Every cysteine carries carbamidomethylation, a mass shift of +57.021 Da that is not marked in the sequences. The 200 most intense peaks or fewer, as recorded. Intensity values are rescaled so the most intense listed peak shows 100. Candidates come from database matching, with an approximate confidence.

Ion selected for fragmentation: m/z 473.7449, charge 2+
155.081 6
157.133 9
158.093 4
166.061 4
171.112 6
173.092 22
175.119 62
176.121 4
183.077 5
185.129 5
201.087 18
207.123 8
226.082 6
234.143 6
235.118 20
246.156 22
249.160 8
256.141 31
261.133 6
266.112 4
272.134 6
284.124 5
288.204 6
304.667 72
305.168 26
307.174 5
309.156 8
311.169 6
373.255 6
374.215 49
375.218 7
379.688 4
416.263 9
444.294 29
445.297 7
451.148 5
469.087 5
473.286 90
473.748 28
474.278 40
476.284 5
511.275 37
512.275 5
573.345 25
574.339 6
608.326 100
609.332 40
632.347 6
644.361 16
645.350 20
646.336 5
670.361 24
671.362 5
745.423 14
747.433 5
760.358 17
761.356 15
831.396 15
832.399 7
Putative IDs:
1. [-17.0265]-QNLPHQAR - 0.99
Elemental formula: C40H63N15O12; Monoisotopic mass: 945.4781 Da; Precursor mass error: -3.0 ppm; Explained intensity: 51%; Backbone bonds with an ion: 6 of 7; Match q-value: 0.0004; Residues the ladder does not order: Q1-N2
Annotation: y1+ at 175.119, y2+ at 246.156, y3+ at 374.215, y4+ at 511.275, y4++ at 256.141, y5+ at 608.326, y5++ at 304.667, b2+ at 226.082, y1-NH3+ at 158.093, a3+ at 311.169, precursor++ at 473.748, int(PH-CO) at 207.123, int(PH) at 235.118, y1+ M+1 at 176.121, y5++ M+1 at 305.168, y3+ M+1 at 375.218, y4+ M+1 at 512.275, y5+ M+1 at 609.332

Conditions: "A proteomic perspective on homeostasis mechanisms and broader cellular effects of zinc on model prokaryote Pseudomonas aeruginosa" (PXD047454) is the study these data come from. The specimen is from Pseudomonas aeruginosa PAO1. Digestion protease: trypsin. The experiment used Q Exactive as its mass spectrometer.